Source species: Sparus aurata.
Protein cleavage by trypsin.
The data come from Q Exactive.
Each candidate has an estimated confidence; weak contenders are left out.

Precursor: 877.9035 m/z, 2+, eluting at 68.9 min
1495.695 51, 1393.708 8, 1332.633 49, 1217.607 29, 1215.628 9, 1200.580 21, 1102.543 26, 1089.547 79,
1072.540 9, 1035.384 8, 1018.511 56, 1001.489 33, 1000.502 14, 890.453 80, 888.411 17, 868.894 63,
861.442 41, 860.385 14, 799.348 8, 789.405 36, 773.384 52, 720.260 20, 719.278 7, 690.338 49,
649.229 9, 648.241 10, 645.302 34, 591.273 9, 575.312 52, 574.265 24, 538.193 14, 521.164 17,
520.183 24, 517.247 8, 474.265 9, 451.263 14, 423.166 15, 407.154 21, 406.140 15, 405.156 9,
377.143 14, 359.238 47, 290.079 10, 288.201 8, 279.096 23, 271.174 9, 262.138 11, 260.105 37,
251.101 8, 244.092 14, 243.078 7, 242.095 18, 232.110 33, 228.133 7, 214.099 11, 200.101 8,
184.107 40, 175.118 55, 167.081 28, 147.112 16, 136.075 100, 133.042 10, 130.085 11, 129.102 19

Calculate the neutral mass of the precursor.
Neutral mass: 1753.792 Da; formula: (m/z − 1.00728) × 2.

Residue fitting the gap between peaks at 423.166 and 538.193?
With a residue mass of 115.027, aspartate (D) matches the gap of 115.027.

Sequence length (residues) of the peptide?
Number of residues: 15.

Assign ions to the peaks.
y1 +R: 175.118
y2 +L: 288.201
y3 +A: 359.238
y4 +D: 474.265
y5 +T: 575.312
y6 +D: 690.338
y7 +V: 789.405
y8 +T: 890.453
y9 +Q: 1018.511
y10 +A: 1089.547
y11 +Q: 1217.607
y12 +D: 1332.633
y13 +Y: 1495.695
b2 +QM: 260.105
b3 +Y: 423.166
b4 +D: 538.193
y2-NH3: 271.174
y9-H2O: 1000.502
y9-NH3: 1001.489
y11-NH3: 1200.580
b2-H2O: 242.095
b2-NH3: 243.078
b3-H2O: 405.156
b3-NH3: 406.140
b4-H2O: 520.183
b4-NH3: 521.164
b5-H2O: 648.241
b5-NH3: 649.229
b6-H2O: 719.278
b6-NH3: 720.260
a2: 232.110
p-H2O++: 868.894
int(QA): 200.101
int(DQ): 244.092
int(YD-CO): 251.101
int(YD): 279.096
int(YDQ): 407.154
immonium Y: 136.075

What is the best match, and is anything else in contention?
#1 QMYDQAQTVDTDALR, probability 0.99